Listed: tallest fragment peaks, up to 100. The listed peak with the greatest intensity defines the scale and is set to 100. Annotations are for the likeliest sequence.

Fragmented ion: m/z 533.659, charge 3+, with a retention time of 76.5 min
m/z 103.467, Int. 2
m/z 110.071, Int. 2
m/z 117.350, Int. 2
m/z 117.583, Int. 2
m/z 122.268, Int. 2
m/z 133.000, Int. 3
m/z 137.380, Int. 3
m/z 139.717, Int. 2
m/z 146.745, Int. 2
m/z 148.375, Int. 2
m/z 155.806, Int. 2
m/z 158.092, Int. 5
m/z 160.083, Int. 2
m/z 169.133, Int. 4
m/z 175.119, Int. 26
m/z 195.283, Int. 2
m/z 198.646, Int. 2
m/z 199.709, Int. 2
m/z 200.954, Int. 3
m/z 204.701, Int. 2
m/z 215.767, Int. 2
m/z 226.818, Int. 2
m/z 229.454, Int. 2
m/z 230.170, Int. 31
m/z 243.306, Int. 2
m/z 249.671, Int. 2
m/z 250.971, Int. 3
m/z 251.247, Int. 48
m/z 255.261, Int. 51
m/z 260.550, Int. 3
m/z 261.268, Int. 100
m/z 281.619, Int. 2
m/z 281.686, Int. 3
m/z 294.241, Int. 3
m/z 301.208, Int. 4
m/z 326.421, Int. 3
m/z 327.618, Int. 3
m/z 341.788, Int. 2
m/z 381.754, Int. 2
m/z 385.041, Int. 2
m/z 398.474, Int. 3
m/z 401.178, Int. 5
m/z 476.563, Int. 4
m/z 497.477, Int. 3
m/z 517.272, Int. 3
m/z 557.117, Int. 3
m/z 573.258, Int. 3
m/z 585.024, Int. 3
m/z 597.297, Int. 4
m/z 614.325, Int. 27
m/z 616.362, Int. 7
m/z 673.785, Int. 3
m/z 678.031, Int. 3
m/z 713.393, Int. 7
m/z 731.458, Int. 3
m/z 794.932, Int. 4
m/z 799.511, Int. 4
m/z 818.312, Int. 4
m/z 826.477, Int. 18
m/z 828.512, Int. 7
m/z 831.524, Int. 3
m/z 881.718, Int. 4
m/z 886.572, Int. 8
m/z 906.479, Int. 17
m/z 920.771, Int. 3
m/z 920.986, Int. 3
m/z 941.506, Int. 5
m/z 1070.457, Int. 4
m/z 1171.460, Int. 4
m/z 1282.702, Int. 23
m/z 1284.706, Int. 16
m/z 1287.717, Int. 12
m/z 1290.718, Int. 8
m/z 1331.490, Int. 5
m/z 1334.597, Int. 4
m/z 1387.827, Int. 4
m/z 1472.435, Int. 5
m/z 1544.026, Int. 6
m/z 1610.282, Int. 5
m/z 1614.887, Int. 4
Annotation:
175.119  y1 +R
517.272  y4 +VQD
614.325  y5 +P
713.393  y6 +V
826.477  y7 +I
941.506  y8 +D
301.208  b1 +[TMT6plex]-A
886.572  b4 +K[TMT6plex]DI
158.092  y1-NH3
401.178  y3-NH3
597.297  y5-NH3
230.170  cleaved tag
Rank 1: [TMT6plex]-AK[TMT6plex]DIVPVQDR (secure, 99%)
Mods: a TMT 6/10/11-plex tag on the N-terminus and a TMT 6/10/11-plex tag on K2; Elemental formula: C65[13C]8H125N17[15N]2O20; Calculated mass: 1597.9557 Da; Intensity explained: 24%; Bond coverage: 7 of 9; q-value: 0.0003; From protein: SH3 domain-containing protein (MGAL_10B073607, A0A8B6HA24); Residues: 306-315; Protein's organism: Mytilus galloprovincialis; Observed mass: 1597.955 Da

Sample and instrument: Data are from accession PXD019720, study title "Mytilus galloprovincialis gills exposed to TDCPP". The sample was obtained from Mytilus galloprovincialis. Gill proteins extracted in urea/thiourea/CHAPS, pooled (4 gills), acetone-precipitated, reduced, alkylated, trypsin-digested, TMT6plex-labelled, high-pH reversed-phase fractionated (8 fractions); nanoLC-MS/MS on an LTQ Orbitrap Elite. Sample details: run type: fraction series; material: gills; mixed conditions: control, solvent control (acetone) and TDCPP 10 µg/L at 7 and 28 days; extract: high pH reversed-phase peptide fraction; fraction: fraction 5. For digestion, trypsin was used. Analysis was carried out on LTQ Orbitrap Elite.